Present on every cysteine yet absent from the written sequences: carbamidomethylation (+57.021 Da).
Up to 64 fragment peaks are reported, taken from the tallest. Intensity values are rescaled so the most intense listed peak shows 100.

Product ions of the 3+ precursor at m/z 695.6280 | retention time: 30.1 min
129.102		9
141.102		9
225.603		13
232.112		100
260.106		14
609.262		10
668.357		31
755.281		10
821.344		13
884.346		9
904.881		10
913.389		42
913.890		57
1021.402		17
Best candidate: CVPSGTYGNKHECPCYR
Chance of being right: 90%
PTMs: only the fixed ones | Molecular formula: C86H129N27O28S3 | Theoretical neutral mass: 2083.8663 Da | Observed mass: 2083.862 Da | Order taken from the database: C1-V2, P3-S4, G5-K10, E12-R17
Peaks accounted for: a2 (232.112), y15 2+ 13C (913.890), y15 2+ (913.389), y7 (1021.402), b2 (260.106), y13 2+ (821.344), y15-NH3 2+ (904.881), y15 3+ (609.262), y6 (884.346)

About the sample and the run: Species of origin: Solanum lycopersicum. The sample: strain: Micro-Tom; material: stamens from 10 mm floral buds. Cleavage enzyme: trypsin. The instrument was Q Exactive.